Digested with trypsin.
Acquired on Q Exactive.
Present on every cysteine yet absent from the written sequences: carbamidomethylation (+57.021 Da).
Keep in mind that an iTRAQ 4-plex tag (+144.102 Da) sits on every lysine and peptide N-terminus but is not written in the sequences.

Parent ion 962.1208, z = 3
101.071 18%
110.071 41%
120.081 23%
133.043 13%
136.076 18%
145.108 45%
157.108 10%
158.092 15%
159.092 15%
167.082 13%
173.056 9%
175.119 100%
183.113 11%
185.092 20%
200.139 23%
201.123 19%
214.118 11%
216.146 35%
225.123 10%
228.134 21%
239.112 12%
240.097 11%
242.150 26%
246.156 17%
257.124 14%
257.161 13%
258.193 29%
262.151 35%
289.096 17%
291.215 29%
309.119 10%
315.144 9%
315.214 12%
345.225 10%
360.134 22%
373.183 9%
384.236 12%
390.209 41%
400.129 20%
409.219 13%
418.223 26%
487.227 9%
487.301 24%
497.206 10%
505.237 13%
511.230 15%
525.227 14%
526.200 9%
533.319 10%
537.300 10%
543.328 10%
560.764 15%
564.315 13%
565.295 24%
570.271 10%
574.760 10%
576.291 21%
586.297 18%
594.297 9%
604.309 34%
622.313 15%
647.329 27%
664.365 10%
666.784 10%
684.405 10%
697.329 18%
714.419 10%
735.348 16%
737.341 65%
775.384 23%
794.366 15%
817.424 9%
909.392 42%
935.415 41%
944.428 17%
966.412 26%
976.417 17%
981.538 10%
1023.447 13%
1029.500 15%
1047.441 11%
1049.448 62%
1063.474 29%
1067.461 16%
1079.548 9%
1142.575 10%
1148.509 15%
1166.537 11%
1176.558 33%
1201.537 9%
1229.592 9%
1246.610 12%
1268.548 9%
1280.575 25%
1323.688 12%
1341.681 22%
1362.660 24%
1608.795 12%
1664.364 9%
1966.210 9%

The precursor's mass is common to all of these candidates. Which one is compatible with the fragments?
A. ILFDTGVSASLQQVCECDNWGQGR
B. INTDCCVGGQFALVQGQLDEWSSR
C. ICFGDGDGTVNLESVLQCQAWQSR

The answer is ICFGDGDGTVNLESVLQCQAWQSR, option C. Number of matched b and y ions: 3 for A, 3 for B and 21 for C.

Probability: 99%
Peak identities: 101.071 = Imm-Q | 120.081 = Imm-F | 133.043 = Imm-C(cam) | 145.108 = cleaved tag | 157.108 = y1-H2O | 158.092 = y1-NH3 | 159.092 = Imm-W | 173.056 = GD internal | 175.119 = y1 | 183.113 = TV-H2O internal | 200.139 = NL-CO internal | 201.123 = TV internal | 214.118 = VN internal | 228.134 = NL internal | 242.150 = LQ internal | 258.193 = b1 | 262.151 = y2 | 289.096 = QC internal | 315.144 = WQ internal | 360.134 = CQA internal | 373.183 = y3-NH3 | 390.209 = y3 | 418.223 = b2 | 537.300 = a3 | 565.295 = b3 | 576.291 = y4 | 604.309 = b4-H2O | 622.313 = b4 | 647.329 = y5 | 737.341 = b5 | 775.384 = y6 | 794.366 = b6 | 909.392 = b7 | 935.415 = y7 | 966.412 = b8 | 1049.448 = b9-H2O | 1063.474 = y8 | 1067.461 = b9 | 1148.509 = b10-H2O | 1166.537 = b10 | 1176.558 = y9 | 1280.575 = b11 | 1362.660 = y11